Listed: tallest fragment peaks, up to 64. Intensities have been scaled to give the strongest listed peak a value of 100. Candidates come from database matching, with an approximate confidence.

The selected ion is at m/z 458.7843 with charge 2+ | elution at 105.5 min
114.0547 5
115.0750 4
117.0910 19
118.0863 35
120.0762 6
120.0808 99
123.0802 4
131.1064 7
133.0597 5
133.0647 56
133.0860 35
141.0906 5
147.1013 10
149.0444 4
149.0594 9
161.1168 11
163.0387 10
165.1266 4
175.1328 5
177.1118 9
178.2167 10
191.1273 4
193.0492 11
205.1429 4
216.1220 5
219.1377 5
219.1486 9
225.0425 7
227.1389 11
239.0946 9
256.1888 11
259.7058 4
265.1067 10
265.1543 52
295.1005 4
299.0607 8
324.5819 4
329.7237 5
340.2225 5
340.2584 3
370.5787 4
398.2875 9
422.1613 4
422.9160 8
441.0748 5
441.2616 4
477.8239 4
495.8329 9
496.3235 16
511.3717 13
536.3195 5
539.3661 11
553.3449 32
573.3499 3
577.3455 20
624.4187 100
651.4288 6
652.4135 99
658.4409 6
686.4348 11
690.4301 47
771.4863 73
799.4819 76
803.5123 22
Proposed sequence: (ac)-ALLRGVFV (confidence 99%)
Modifications: acetylation on the N-terminus; Elemental formula: C44H73N11O10; Calculated monoisotopic mass: 915.5542 Da; Share of listed intensity explained: 63%; Cleavages seen: 7 of 7; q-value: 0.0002; Protein: 3-ketoacyl-CoA thiolase, mitochondrial (ACAA2, P42765); Observed mass: 915.554 Da; Order not fixed by the main ion series: none
Fragment annotation: {"a6": 624.4187, "immonium F": 120.0808, "b6": 652.4135, "b7": 799.4819, "a7": 771.4863, "y2": 265.1543, "y6": 690.4301, "y1": 118.0863, "b5": 553.3449, "y7": 803.5123, "y5": 577.3455, "b4": 496.3235, "b2": 227.1389, "b5-NH3": 536.3195, "b3": 340.2225, "b1": 114.0547}

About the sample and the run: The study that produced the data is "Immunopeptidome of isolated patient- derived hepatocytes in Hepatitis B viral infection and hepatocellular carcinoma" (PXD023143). Material from Homo sapiens was analysed. Experimental condition: extract: HLA-I bound peptides (immunoprecipitation). Peptides analyzed as is, no protease digest. Recorded with HCD fragmentation (instrument: Orbitrap Fusion Lumos).